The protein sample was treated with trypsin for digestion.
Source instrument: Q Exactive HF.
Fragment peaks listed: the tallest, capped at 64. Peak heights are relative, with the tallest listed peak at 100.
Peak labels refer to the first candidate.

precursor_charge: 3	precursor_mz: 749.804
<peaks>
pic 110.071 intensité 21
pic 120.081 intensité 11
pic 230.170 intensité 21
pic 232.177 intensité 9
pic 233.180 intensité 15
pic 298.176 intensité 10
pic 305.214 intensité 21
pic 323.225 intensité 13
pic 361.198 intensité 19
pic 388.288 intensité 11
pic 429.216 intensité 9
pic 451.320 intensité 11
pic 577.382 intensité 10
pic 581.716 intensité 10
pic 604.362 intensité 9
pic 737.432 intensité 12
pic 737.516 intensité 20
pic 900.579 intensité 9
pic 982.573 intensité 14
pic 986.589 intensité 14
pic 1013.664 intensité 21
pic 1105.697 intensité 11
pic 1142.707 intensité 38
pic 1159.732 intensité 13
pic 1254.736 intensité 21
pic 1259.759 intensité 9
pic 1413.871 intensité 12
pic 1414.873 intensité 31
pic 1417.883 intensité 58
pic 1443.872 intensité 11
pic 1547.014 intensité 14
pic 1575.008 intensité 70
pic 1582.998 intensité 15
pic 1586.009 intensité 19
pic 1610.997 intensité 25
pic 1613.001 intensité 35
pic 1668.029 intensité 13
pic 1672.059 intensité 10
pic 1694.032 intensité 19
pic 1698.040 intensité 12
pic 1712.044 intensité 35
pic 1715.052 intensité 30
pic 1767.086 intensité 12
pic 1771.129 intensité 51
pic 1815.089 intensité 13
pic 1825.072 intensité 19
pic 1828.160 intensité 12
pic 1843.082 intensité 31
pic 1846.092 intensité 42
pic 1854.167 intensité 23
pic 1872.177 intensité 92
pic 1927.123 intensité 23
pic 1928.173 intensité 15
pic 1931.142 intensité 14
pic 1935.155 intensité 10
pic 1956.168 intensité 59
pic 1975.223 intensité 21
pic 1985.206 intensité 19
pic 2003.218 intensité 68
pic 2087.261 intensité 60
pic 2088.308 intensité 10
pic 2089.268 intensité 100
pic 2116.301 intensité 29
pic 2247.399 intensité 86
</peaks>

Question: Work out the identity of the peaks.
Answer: 1872.177 b8, 2247.399 prec, 1575.008 b5, 2003.218 b9, 1771.129 b7, 1142.707 b4, 2116.301 b10, 1854.167 b8-H2O, 1975.223 a9, 1013.664 b3, 305.214 tag ion, 737.516 b1, 1985.206 b9-H2O, 1547.014 a5, 1105.697 y7, 298.176 internal PVT, 2088.308 a10, 1672.059 b6, 429.216 internal PVTM, 900.579 b2

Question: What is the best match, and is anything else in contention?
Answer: (+304.21)-K(+304.21)YLEK(+304.21)PVTMLL
How sure: near certain, 99%

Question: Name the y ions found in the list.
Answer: y7.

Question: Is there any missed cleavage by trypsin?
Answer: Count: 1. Location: after K1.

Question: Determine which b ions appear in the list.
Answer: b1, b2, b3, b4, b5, b6, b7, b8, b9 and b10.